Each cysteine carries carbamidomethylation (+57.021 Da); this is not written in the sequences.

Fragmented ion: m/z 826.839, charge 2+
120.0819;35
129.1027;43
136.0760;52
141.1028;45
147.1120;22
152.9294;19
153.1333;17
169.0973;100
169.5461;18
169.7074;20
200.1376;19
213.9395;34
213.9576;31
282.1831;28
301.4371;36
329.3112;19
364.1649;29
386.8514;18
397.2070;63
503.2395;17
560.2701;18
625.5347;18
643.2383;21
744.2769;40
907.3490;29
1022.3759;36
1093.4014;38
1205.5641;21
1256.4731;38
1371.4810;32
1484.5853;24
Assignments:
* 147.1120 = y1
* 364.1649 = y3
* 744.2769 = y6
* 907.3490 = y7
* 1022.3759 = y8
* 1093.4014 = y9
* 1256.4731 = y10
* 1371.4810 = y11
* 1484.5853 = y12
* 169.0973 = b2
* 282.1831 = b3
* 397.2070 = b4
* 560.2701 = b5
* 129.1027 = y1-H2O
* 141.1028 = a2
* 136.0760 = imm. Y
Likeliest peptide: PALDYADYGCYCGK [99%]
Mods: only the fixed ones; Formula: C72H101N17O24S2; Theoretical neutral mass: 1651.6647 Da; Cleavage: one end was not made by the enzyme; Residues the ladder does not order: P1-A2, G9-Y11, C12-G13

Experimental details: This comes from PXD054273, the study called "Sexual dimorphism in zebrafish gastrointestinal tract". The material is from Danio rerio. Recorded for this sample: material: gastrointestinal tract. Enzyme: trypsin. Note that the data were acquired on Q Exactive HF with HCD fragmentation.